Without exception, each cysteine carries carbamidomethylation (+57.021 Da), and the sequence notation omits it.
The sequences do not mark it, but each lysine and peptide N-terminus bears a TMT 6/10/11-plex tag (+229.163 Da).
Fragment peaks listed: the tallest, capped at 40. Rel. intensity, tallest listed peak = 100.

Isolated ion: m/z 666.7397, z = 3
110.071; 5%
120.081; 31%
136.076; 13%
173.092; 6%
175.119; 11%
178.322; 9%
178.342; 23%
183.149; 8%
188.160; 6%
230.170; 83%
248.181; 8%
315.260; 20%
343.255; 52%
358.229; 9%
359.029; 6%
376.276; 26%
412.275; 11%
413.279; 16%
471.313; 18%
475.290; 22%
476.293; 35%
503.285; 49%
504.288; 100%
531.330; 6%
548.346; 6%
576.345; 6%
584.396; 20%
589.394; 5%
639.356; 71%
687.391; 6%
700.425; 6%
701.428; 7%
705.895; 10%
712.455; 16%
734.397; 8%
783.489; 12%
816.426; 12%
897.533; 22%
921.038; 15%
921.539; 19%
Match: LPLSVAHSRGHVRLAR
Conf.: 35%
Neutral mass: 1997.197 Da
Ions assigned:
- 110.071: imm. H
- 175.119: y1
- 230.170: intact tag
- 315.260: a1
- 343.255: b1

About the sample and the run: Taxon: Homo sapiens. Sample details: material: lower extremity artery. The peptides come from proteins digested with trypsin. Instrument: TripleTOF 5600 (fragmentation by HCD).